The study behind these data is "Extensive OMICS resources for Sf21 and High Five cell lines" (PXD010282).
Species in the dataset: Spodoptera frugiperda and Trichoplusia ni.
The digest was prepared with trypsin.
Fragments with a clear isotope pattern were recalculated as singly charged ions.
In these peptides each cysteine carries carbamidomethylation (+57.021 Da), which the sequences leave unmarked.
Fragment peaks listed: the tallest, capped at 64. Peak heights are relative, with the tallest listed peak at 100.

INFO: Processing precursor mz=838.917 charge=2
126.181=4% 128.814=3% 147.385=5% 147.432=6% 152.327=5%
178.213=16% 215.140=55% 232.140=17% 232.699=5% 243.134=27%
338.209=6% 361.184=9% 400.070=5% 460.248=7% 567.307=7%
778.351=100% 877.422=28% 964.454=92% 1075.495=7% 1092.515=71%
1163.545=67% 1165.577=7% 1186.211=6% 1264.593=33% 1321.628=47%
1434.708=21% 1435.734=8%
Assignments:
* 232.140 = y2
* 361.184 = y3
* 460.248 = y4
* 778.351 = y7
* 877.422 = y8
* 964.454 = y9
* 1092.515 = y10
* 1163.545 = y11
* 1264.593 = y12
* 1321.628 = y13
* 1434.708 = y14
* 243.134 = b2
* 1075.495 = y10-NH3
* 338.209 = b3-H2O
* 567.307 = b6-H2O
* 215.140 = a2
Top candidate: EILGTAQSVGCTVEGR
Reliability: 99%
Other contenders: nothing close
Mods: only the fixed ones
Measured neutral mass: 1675.819 Da
Order taken from the database: E1-I2, G10-T12, G15-R16